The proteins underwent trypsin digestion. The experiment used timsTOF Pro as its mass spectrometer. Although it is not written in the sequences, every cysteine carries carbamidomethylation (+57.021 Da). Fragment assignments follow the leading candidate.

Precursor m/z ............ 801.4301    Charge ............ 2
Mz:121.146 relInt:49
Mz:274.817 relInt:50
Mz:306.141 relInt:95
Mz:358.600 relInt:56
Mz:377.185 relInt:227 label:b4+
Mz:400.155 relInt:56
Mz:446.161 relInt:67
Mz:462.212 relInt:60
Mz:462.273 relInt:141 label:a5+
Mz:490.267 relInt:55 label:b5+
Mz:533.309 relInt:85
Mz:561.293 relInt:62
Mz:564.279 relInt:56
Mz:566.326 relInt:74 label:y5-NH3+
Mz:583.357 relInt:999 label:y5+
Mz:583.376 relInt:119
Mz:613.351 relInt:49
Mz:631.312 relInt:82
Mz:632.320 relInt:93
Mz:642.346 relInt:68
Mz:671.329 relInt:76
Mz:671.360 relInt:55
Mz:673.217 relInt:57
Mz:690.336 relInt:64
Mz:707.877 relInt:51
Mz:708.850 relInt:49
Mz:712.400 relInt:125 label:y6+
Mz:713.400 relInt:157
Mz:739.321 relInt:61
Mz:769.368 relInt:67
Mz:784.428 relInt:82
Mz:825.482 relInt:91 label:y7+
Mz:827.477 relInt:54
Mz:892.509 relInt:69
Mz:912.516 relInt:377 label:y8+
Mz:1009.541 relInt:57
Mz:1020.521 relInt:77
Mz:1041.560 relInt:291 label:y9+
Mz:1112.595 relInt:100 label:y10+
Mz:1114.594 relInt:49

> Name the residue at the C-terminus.
That is arginine (R).

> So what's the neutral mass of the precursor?
Multiplying (m/z − 1.00728) by 2 gives a neutral mass of 1600.846 Da.

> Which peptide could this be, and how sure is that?
* ATFGLAESLEPPTIR | 0.99

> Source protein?
SWI/SNF and RSC complexes subunit arp9 (arp9, Q9UTQ7), residues 21 to 35.

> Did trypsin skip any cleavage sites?
No.